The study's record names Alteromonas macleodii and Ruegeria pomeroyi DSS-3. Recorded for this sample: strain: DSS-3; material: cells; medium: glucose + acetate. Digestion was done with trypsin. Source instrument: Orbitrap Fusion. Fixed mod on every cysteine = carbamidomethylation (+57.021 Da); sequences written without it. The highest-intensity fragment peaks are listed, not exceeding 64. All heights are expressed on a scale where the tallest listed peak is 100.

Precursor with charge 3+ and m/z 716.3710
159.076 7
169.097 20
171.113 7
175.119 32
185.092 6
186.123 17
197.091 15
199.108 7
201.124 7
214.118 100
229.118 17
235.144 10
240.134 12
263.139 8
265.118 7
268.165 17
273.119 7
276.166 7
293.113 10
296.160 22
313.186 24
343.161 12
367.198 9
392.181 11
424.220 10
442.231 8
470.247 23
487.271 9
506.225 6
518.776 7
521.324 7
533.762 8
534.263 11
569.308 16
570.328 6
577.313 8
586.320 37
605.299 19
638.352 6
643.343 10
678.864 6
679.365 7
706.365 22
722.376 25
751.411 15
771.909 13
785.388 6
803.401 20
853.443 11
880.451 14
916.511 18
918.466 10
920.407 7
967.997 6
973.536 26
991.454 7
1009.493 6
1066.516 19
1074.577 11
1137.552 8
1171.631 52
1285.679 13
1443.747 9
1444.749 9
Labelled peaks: 175.119 -> y1+ +R; 276.166 -> y2+ +T; 470.247 -> y4+ +GH; 569.308 -> y5+ +V; 706.365 -> y6+ +H; 916.511 -> y8+ +PL; 973.536 -> y9+ +G; 487.271 -> y9++; 1074.577 -> y10+ +T; 1171.631 -> y11+ +P; 586.320 -> y11++; 1285.679 -> y12+ +N; 643.343 -> y12++; 678.864 -> y13++ +A; 1443.747 -> y14+ +S; 722.376 -> y14++; 771.909 -> y15++ +V; 853.443 -> y16++ +Y; 214.118 -> b2+ +VN; 313.186 -> b3+ +V; 442.231 -> b4+ +E; 605.299 -> b5+ +Y; 577.313 -> y11-H2O++; 197.091 -> b2-NH3+; 296.160 -> b3-NH3+; 424.220 -> b4-H2O+; 186.123 -> a2+; 159.076 -> int. SA; 171.113 -> int. PT-CO; 199.108 -> int. PT; 201.124 -> int. VE-CO; 229.118 -> int. VE; 235.144 -> int. YV-CO; 263.139 -> int. YV; 265.118 -> int. EY-CO; 268.165 -> int. GPL; 273.119 -> int. SAN; 293.113 -> int. EY; 343.161 -> int. NVE; 392.181 -> int. VEY; 506.225 -> int. NVEY; 679.365 -> y13++ isotope; 1444.749 -> y14+ isotope
Proposed sequence: VNVEYVSANPTGPLHVGHTR, firm
Modified residues: none
Chemical formula: C94H147N29O29
Monoisotopic mass: 2146.0919 Da
Matched intensity: 77%
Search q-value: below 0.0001
Protein match: Arginine--tRNA ligase (argS, Q5LQI6)
Position in protein: 124-143
Observed mass: 2146.091 Da